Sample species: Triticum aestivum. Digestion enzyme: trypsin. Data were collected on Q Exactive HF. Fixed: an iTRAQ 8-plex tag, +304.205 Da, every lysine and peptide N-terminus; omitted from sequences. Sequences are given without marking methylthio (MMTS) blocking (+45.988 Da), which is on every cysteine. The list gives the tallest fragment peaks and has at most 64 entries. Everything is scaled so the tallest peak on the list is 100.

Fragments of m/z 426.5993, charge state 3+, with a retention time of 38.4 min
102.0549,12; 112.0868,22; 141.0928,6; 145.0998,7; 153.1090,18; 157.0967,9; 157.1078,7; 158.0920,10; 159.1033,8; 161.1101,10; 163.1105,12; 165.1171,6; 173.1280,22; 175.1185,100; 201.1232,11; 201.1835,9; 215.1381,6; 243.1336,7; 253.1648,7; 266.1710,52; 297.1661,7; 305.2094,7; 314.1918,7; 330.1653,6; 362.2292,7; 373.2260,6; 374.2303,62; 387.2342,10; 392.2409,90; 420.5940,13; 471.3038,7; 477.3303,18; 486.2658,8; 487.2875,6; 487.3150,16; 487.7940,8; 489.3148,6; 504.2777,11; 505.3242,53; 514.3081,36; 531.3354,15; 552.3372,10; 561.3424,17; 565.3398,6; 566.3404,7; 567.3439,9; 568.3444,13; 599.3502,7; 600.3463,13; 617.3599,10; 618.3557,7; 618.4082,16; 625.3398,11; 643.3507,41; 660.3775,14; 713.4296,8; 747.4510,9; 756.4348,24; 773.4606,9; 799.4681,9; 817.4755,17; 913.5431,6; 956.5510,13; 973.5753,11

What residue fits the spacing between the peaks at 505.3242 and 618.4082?
Difference 113.0840, in line with leucine or isoleucine (L/I) (residue mass 113.0841).

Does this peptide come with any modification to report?
None to report.

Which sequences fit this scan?
SILESLRR, 0.99

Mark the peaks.
102.05: imm. E, 112.09: imm. R-NH3, 157.11: y(1)-H2O, 158.09: y(1)-NH3, 173.13: int SL-CO, 175.12: y(1), 201.12: int SL, 215.14: int LE-CO, 243.13: int LE, 266.17: y(4)++, 305.21: cleaved tag, 314.19: y(2)-NH3, 330.17: int LES, 387.23: y(6)++, 392.24: b(1), 420.59: p-H2O+++, 477.33: a(2), 486.27: int ESLR, 487.32: b(2)-H2O, 505.32: b(2), 514.31: y(4)-NH3, 531.34: y(4), 552.34: b(7)++, 618.41: b(3), 643.35: y(5)-NH3, 660.38: y(5), 747.45: b(4), 756.43: y(6)-NH3, 773.46: y(6)

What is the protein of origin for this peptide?
Alanine aminotransferase 2 (CAMPLR22A2D_LOCUS2587, A0A7H4LH89), residues 359 to 366 (other genes whose proteins hold it: 3).

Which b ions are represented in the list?
b1, b2, b3, b4 and b7.

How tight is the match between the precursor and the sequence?
The m/z calculates to 426.5996, so the error is -0.7 ppm.

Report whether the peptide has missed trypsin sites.
1, on the C-terminal side of R7.